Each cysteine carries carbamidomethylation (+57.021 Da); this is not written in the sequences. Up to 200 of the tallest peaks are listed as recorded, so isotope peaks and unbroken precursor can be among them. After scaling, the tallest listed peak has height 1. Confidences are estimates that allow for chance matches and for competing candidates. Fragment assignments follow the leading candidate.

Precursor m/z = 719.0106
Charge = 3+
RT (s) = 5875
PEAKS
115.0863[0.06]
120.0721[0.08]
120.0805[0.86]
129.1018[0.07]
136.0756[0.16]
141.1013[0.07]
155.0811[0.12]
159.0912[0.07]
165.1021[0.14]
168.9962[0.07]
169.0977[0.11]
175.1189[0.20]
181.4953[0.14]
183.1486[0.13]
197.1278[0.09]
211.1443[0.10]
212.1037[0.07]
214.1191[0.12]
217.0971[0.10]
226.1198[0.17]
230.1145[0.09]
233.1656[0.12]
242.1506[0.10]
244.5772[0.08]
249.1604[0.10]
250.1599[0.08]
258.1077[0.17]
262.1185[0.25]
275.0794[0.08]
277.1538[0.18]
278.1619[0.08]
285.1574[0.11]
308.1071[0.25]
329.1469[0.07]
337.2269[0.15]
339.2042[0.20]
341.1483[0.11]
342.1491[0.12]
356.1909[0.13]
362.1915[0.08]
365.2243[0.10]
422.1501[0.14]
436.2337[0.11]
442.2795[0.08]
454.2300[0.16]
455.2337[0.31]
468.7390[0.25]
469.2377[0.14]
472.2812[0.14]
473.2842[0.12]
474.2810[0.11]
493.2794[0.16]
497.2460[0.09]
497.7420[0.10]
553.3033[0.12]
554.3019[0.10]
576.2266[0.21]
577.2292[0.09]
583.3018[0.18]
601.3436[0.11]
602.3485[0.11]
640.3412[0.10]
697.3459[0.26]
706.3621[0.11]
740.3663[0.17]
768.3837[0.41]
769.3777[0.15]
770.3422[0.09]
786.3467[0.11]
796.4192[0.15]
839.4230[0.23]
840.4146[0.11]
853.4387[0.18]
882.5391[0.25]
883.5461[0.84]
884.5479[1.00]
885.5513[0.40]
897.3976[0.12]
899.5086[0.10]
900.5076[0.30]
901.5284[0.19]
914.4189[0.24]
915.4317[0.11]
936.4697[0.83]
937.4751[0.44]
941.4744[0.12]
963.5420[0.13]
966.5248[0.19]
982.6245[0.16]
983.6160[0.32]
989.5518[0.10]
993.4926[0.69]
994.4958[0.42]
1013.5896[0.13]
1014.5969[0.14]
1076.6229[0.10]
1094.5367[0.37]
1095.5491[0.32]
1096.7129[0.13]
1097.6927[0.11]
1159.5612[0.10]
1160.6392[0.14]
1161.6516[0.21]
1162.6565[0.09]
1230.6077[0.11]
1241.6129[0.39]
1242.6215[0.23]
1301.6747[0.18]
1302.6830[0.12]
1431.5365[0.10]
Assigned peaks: 175.1189 y1 +R; 436.2337 y3 +FN; 583.3018 y4 +F; 697.3459 y5 +N; 768.3837 y6 +A; 839.4230 y7 +A; 936.4697 y8 +P; 468.7390 y8++; 993.4926 y9 +G; 497.2460 y9++; 1094.5367 y10 +T; 1241.6129 y11 +F; 308.1071 b2 +FC; 422.1501 b3 +N; 576.2266 b5 +PG; 914.4189 b8 +PIQ; 897.3976 b8-NH3; 226.1198 int GPA; 339.2042 int PIQ; 493.2794 int PGPIQ; 120.0805 imm. F; 469.2377 y8++ iso1; 577.2292 b5 iso1; 937.4751 y8 iso1; 994.4958 y9 iso1; 1095.5491 y10 iso1; 1242.6215 y11 iso1
Match: FCNPGPIQFTGPAANFFNR
Confidence: 99%
Mass error: -0.3 ppm | Share of listed intensity explained: 39% | Bond coverage: 13 of 18 | Source protein: Probable ATP-dependent 6-phosphofructokinase (TGME49_240890, A0A125YZ29) | Position in protein: 1278-1296 | Precursor neutral mass: 2154.010 Da | Order not fixed by the main ion series: F1-C2, P4-G5, P6-Q8, F17-N18

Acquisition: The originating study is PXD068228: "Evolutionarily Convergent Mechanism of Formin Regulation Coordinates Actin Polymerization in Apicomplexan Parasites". The biological source of the sample is Toxoplasma gondii ME49. The sample: strain: ME49; extract: in-gel tryptic digest. Protease used: trypsin. MS/MS acquired on Orbitrap Eclipse.